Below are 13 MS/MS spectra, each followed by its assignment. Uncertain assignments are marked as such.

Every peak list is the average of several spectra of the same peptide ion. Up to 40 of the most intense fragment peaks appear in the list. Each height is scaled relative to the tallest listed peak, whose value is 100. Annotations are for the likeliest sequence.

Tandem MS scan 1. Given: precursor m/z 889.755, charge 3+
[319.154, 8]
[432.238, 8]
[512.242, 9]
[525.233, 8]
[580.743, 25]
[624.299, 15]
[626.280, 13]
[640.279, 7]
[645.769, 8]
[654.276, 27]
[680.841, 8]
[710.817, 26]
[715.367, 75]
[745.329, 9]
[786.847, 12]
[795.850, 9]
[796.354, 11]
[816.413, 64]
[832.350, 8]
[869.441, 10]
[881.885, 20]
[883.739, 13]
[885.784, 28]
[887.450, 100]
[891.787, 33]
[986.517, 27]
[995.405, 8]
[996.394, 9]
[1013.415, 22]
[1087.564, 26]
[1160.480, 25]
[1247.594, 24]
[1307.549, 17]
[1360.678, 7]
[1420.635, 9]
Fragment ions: 319.15 (y_3 +DGK), 432.24 (y_4 +L), 715.37 (y_6 +PW), 816.41 (y_7 +T), 887.45 (y_8 +A), 986.52 (y_9 +V), 1087.56 (y_10 +T), 1247.59 (y_11 +C[+57.0215]), 624.30 (y_11++), 1360.68 (y_12 +I), 680.84 (y_12++), 525.23 (b_6), 626.28 (b_7 +T), 1013.42 (b_11), 1160.48 (b_12 +F), 1307.55 (b_13 +F), 1420.64 (b_14 +I), 869.44 (y_8-H2O), 995.41 (b_11-H2O), 996.39 (b_11-NH3), 883.74 (parent-H2O+++), 512.24 (internal-PWLD)
Putative peptide: ANAGPNTN[+0.9840]GSQFFIC[+57.0215]TVATPWLDGK, 90%
Molecular formula: C118H175N31O38S; Bond coverage: 13 of 24; Organism: Zea mays; Stretches of unproven order: A1-N6, N8-Q11, P20-W21, D23-K25

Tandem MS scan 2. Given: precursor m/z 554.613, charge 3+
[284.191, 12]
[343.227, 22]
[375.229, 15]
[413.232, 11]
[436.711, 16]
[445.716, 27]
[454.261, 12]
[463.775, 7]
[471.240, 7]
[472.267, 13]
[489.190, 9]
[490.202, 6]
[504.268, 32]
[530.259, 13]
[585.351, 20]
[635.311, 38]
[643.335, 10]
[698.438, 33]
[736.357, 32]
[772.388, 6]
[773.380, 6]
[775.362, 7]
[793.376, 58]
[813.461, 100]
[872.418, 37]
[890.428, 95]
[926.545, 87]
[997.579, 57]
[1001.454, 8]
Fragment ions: 375.23 (y_3 +SIR), 504.27 (y_4 +E), 635.31 (y_5 +M), 736.36 (y_6 +T), 793.38 (y_7 +G), 890.43 (y_8 +P), 445.72 (y_8++), 284.19 (b_3 +AVL), 530.26 (b_5 +MD), 643.34 (b_6 +L), 772.39 (b_7 +E), 775.36 (y_7-H2O), 872.42 (y_8-H2O), 436.71 (y_8-H2O++), 1001.45 (y_9-H2O), 489.19 (internal-MDLE), 490.20 (internal-MDLE isotope), 773.38 (b_7 isotope)
Putative peptide: AVLMDLEPGTMESIR, 99%
Molecular formula: C70H120N18O24S2; Bond coverage: 9 of 14; Stretches of unproven order: A1-L3, M4-D5, S13-R15

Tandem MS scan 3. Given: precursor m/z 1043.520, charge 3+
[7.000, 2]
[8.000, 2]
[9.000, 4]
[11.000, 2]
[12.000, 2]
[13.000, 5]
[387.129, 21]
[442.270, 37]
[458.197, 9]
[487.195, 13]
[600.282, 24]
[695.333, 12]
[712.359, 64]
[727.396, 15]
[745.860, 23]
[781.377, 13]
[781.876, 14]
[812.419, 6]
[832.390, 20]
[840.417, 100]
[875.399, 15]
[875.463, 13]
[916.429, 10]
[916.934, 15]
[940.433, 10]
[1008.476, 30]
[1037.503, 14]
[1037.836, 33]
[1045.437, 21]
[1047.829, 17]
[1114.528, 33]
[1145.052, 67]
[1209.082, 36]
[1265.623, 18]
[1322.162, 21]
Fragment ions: 745.86 (y_13++), 781.38 (y_14++ +A), 1145.05 (y_21++), 1209.08 (y_22++ +Q), 1265.62 (y_23++ +L), 1322.16 (y_24++ +L), 387.13 (b_3 +C[+57.0215]PE), 712.36 (b_6 +VLL), 840.42 (b_7 +Q), 940.43 (y_8-NH3), 812.42 (a_7), 1037.50 (parent-H2O+++), 1037.84 (parent-NH3+++), 781.88 (y_14++ isotope)
Putative peptide: C[+57.0215]PEVLLQPSLIGMEAPGIHETTYNSIMK, 90%
Molecular formula: C137H222N34O43S3; Bond coverage: 7 of 27; Stretches of unproven order: C1-E3, P8-E14, P16-K28

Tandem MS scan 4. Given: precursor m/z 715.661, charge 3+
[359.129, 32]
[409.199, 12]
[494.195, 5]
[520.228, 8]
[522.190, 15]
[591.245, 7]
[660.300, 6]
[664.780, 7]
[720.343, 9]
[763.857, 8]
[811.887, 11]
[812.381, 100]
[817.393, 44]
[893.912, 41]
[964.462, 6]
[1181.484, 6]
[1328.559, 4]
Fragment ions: 520.23 (y_5), 720.34 (y_7 +SL), 817.39 (y_8 +P), 409.20 (y_8++), 964.46 (y_9 +F), 763.86 (y_15++), 812.38 (y_16++ +P), 893.91 (y_17++ +Y), 359.13 (b_3 +DGW), 522.19 (b_4 +Y), 1181.48 (b_11), 591.25 (b_11++), 1328.56 (b_12 +F), 664.78 (b_12++), 494.20 (a_4)
Putative peptide: DGWYPPGHGDVFPSLNN[+0.9840]SGK, 45% / DGWYPPGHGDVFPSLN[+0.9840]NSGK, 45%

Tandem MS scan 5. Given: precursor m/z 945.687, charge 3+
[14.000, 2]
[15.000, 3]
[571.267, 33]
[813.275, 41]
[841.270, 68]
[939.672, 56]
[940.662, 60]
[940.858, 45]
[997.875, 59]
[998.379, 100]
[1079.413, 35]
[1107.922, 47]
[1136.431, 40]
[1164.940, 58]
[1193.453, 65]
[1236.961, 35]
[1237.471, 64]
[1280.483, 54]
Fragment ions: 571.27 (y_5), 940.86 (y_20++), 997.88 (y_22++ +GG), 1079.41 (y_23++ +Y), 1107.92 (y_24++ +G), 1136.43 (y_25++ +G), 1164.94 (y_26++ +G), 1193.45 (y_27++ +G), 1236.96 (y_28++ +S), 1280.48 (y_29++ +S), 841.27 (b_9), 813.28 (a_9), 939.67 (parent-H2O+++), 998.38 (y_22++ isotope), 1237.47 (y_28++ isotope)
Putative peptide: DC[+57.0215]SSGGGGYGGGGGGGGGGC[+57.0215]YNC[+57.0215]GQAGHMAR, 90%
Molecular formula: C107H159N41O43S4; Bond coverage: 10 of 30; Stretches of unproven order: D1-C2, G12-A26, G27-R31

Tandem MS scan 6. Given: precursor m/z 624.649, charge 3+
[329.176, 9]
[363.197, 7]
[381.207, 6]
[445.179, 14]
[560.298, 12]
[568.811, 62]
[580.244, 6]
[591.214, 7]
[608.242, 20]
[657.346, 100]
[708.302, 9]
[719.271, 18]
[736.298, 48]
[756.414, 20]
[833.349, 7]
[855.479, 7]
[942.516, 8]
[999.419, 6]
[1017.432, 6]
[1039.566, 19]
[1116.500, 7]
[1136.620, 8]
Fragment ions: 560.30 (y_6), 657.35 (y_7 +P), 329.18 (y_7++), 756.41 (y_8 +V), 855.48 (y_9 +V), 942.52 (y_10 +S), 1039.57 (y_11 +P), 1136.62 (y_12 +P), 568.81 (y_12++), 445.18 (b_4), 608.24 (b_5 +Y), 736.30 (b_6 +Q), 833.35 (b_7 +P), 1017.43 (b_9 +PS), 1116.50 (b_10 +V), 591.21 (b_5-NH3), 719.27 (b_6-NH3), 999.42 (b_9-H2O), 580.24 (a_5), 708.30 (a_6), 381.21 (internal-PPSV)
Putative peptide: C[+57.0215]GINYQPPSVVPGGDLAK, 99%
Molecular formula: C82H130N22O26S; Bond coverage: 9 of 17; Stretches of unproven order: C1-N4, G13-K18

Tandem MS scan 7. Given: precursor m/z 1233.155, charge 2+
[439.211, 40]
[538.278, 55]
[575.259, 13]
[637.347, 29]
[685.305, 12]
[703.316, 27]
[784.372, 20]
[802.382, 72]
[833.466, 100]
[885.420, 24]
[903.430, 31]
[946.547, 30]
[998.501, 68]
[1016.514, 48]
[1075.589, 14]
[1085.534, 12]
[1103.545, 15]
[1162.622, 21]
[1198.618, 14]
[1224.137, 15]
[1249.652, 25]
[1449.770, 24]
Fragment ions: 439.21 (y_3 +EYK), 538.28 (y_4 +V), 637.35 (y_5 +V), 833.47 (y_7 +PV), 946.55 (y_8 +L), 1075.59 (y_9 +E), 1162.62 (y_10 +S), 1249.65 (y_11 +S), 1449.77 (y_13 +SL), 575.26 (b_6), 703.32 (b_7 +Q), 802.38 (b_8 +V), 903.43 (b_9 +T), 1016.51 (b_10 +I), 1103.55 (b_11 +S), 685.31 (b_7-H2O), 784.37 (b_8-H2O), 885.42 (b_9-H2O), 998.50 (b_10-H2O), 1085.53 (b_11-H2O), 1198.62 (b_12-H2O), 1224.14 (parent-H2O++)
Putative peptide: ASSLSEQVTISLSSELPVVVEYK, 99%
Molecular formula: C109H181N25O39; Bond coverage: 14 of 22; Organism: Zea mays; Stretches of unproven order: A1-E6, P17-V18, E21-K23

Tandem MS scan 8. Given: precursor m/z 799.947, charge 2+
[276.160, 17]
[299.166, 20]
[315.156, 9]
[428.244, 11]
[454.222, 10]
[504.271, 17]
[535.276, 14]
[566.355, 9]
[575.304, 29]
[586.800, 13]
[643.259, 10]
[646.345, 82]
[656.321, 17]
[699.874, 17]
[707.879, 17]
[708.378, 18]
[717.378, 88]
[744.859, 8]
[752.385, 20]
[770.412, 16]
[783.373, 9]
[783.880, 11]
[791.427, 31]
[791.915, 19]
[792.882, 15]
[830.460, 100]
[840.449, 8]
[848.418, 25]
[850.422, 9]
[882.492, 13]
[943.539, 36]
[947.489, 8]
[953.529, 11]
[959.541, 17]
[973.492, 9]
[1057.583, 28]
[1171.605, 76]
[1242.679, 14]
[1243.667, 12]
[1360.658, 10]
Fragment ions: 276.16 (y_2 +TR), 504.27 (y_4 +ID), 575.30 (y_5 +A), 646.35 (y_6 +A), 717.38 (y_7 +A), 830.46 (y_8 +L), 943.54 (y_9 +L), 1057.58 (y_10 +N), 1171.61 (y_11 +N), 1242.68 (y_12 +A), 707.88 (y_14++ +TA), 428.24 (b_5), 656.32 (b_7 +NN), 882.49 (b_9 +LL), 953.53 (b_10 +A), 752.39 (b_8-NH3), 791.43 (parent-NH3++), 708.38 (y_14++ isotope), 1243.67 (y_12 isotope)
Putative peptide: AITAANNLLAAAIDTR, 99%
Molecular formula: C68H119N21O23; Bond coverage: 11 of 15; Stretches of unproven order: A1-I2, T3-A4, I13-D14, T15-R16

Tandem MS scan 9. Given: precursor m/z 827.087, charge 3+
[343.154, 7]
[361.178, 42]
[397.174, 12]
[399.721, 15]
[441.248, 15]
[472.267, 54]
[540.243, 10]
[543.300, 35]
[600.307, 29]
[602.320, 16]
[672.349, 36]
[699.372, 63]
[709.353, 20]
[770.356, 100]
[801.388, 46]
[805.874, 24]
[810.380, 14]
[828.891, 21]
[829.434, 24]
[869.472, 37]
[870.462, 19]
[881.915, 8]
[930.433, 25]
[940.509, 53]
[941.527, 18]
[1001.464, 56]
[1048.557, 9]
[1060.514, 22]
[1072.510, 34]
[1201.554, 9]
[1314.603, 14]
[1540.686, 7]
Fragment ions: 472.27 (y_4), 543.30 (y_5 +A), 672.35 (y_6 +E), 801.39 (y_7 +E), 930.43 (y_8 +E), 1001.46 (y_9 +A), 1072.51 (y_10 +A), 1314.60 (y_14), 770.36 (y_17++ +PGA), 805.87 (y_18++ +A), 361.18 (b_4), 600.31 (b_7 +PAA), 699.37 (b_8 +V), 869.47 (b_10 +VA), 940.51 (b_11 +A), 881.92 (y_20-H2O++), 343.15 (internal-AAAE), 397.17 (internal-PGAGGG), 870.46 (b_10 isotope), 941.53 (b_11 isotope)
Putative peptide: AAFAPAAVVAAPGAGGGAAAEEEAPVEK, 90%
Molecular formula: C109H171N29O37; Bond coverage: 13 of 27; Stretches of unproven order: A1-A4, P5-A7, V9-A10, P12-A14, G15-A18, P25-K28

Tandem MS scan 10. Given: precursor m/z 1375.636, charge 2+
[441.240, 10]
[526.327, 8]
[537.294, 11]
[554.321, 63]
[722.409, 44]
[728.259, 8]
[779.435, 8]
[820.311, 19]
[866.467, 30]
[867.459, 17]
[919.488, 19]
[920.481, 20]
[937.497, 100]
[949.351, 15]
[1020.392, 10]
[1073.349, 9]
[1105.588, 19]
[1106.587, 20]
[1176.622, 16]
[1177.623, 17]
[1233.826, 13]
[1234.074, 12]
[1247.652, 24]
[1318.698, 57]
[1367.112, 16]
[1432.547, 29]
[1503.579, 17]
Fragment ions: 820.31 (y_7), 949.35 (y_8 +E), 1020.39 (y_9 +A), 1432.55 (y_13), 1503.58 (y_14 +A), 441.24 (b_5), 554.32 (b_6 +L), 722.41 (b_8 +PA), 779.44 (b_9 +G), 866.47 (b_10 +S), 937.50 (b_11 +A), 1105.59 (b_13 +PA), 1176.62 (b_14 +A), 1247.65 (b_15 +A), 1318.70 (b_16 +A), 537.29 (b_6-NH3), 919.49 (b_11-H2O), 920.48 (b_11-NH3), 526.33 (a_6), 1367.11 (parent-NH3++), 867.46 (b_10 isotope), 1106.59 (b_13 isotope), 1177.62 (b_14 isotope)
Putative peptide: AVGVNLPAGSAPAAAAPADEAEDDDDLDL, 90%
Molecular formula: C115H180N30O48; Bond coverage: 13 of 28; Stretches of unproven order: A1-N5, P7-A8, P12-A13, P17-E20, D23-L29

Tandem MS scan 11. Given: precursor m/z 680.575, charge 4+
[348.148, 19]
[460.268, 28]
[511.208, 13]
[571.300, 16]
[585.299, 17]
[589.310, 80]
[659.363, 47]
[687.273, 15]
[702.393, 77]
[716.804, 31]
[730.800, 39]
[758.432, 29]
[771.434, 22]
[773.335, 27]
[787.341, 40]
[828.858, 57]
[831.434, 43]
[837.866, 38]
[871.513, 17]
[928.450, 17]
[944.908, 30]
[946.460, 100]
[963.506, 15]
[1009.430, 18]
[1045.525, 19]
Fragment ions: 460.27 (y_4), 589.31 (y_5 +E), 702.39 (y_6 +L), 831.43 (y_7 +E), 946.46 (y_8 +D), 1045.53 (y_9 +V), 348.15 (b_3 +AFE), 511.21 (b_4 +Y), 730.80 (b_12++), 787.34 (b_13++ +I), 837.87 (b_14++ +T), 944.91 (b_16++ +VD), 1009.43 (b_17++ +E), 571.30 (y_5-H2O), 928.45 (y_8-H2O), 828.86 (b_14-H2O++)
Putative peptide: AFEYFDKDHSGYITVDELEEALK, 99%
Molecular formula: C124H179N27O42; Bond coverage: 10 of 22; Stretches of unproven order: A1-E3, F5-Y12, E20-K23

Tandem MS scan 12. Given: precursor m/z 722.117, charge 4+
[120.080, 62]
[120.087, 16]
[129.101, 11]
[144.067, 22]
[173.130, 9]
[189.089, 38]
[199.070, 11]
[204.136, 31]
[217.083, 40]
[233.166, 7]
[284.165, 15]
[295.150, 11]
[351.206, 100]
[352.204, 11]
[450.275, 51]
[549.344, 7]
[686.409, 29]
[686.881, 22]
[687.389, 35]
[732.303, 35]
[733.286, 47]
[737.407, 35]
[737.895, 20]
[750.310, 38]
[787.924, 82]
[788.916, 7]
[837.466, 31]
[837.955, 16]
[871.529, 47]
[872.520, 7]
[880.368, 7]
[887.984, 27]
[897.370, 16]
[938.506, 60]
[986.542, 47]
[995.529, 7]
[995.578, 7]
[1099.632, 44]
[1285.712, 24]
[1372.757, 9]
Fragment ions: 204.14 (y_2 +GK), 351.21 (y_3 +F), 450.28 (y_4 +V), 549.34 (y_5 +V), 686.41 (y_6 +H), 871.53 (y_8 +GK), 986.54 (y_9 +D), 1099.63 (y_10 +L), 1285.71 (y_11 +W), 1372.76 (y_12 +S), 686.88 (y_12++), 737.41 (y_13++ +T), 787.92 (y_14++ +T), 837.47 (y_15++ +V), 887.98 (y_16++ +T), 938.51 (y_17++ +T), 217.08 (b_2 +DT), 750.31 (b_7), 897.37 (b_8 +F), 129.10 (y_1-H2O), 199.07 (b_2-H2O), 732.30 (b_7-H2O), 733.29 (b_7-NH3), 880.37 (b_8-NH3), 189.09 (a_2), 295.15 (internal-FF), 120.08 (immonium F), 352.20 (y_3 isotope), 687.39 (y_12++ isotope), 837.96 (y_15++ isotope), 872.52 (y_8 isotope)
Putative peptide: DTNGSQFFITTVTTSWLDGKHVVFGK, 99%
Molecular formula: C132H197N33O40; Bond coverage: 18 of 25; Stretches of unproven order: D1-T2, N3-F7, G19-K20, G25-K26

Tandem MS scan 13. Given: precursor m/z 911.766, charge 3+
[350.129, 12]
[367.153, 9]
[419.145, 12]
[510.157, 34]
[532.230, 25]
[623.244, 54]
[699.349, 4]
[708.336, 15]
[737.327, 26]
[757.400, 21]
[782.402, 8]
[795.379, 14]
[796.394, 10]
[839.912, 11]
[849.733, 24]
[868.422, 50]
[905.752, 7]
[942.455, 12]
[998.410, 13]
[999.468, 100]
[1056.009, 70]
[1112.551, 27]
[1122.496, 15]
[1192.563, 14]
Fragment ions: 782.40 (y_15++), 839.91 (y_16++ +D), 868.42 (y_17++ +G), 999.47 (y_19++ +N[+0.9840]F), 1056.01 (y_20++ +L), 1112.55 (y_21++ +L), 1192.56 (y_22++ +C[+57.0215]), 795.38 (y_22+++), 849.73 (y_23+++ +Y), 350.13 (b_3 +DAY), 510.16 (b_4 +C[+57.0215]), 623.24 (b_5 +L), 998.41 (b_8 +LN[+0.9840]F), 905.75 (parent-H2O+++)
Putative peptide: DAYC[+57.0215]LLN[+0.9840]FGDSITTDHISPAGSIHK, 90%
Molecular formula: C119H181N31O41S; Bond coverage: 8 of 24; Stretches of unproven order: D1-A2, N7-F8, S11-K25

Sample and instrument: The sample derives from Zea mays. For these spectra the fragmentation method was CID.